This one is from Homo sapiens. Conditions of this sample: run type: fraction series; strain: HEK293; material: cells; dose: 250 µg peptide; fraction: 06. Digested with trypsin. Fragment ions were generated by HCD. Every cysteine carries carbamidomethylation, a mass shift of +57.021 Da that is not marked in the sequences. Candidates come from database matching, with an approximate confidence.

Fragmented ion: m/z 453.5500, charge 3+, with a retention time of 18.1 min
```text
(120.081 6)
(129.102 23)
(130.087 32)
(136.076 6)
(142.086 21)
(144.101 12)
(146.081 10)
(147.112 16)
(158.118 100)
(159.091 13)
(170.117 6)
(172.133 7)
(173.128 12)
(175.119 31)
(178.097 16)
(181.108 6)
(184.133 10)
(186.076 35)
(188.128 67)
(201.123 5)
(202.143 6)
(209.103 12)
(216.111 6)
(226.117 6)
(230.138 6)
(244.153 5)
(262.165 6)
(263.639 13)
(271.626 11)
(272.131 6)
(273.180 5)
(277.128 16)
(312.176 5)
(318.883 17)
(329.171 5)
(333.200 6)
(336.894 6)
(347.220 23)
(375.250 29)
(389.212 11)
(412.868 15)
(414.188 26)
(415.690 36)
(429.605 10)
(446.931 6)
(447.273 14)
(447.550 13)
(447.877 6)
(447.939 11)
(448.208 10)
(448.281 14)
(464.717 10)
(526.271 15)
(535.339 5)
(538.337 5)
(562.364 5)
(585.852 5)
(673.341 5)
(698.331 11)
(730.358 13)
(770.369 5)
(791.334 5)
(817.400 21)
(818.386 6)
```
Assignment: (ac)-YAHQSGFHVDR
Reliability: 90%
Modified residues: acetylation on the N-terminus
Elemental formula: C60H83N19O18
Error: +8.7 ppm
Explained intensity: 20%
Protein: Isoleucine--tRNA ligase, cytoplasmic (IARS1, P41252)
Location: 71-81
Measured neutral mass: 1357.628 Da
Stretches of unproven order: Y1-Q4, V9-D10
Peak identities: [(120.08, "Imm-F"), (136.08, "Imm-Y"), (175.12, "y1"), (263.64, "y4(2+)"), (271.63, "b4(2+)"), (272.13, "y2-H2O"), (389.21, "y3"), (447.55, "precursor-H2O(3+)"), (447.88, "precursor-NH3(3+)"), (448.21, "precursor-NH3(3+) M+1"), (464.72, "y8-NH3(2+)"), (526.27, "y4"), (673.34, "y5"), (730.36, "y6"), (817.40, "y7")]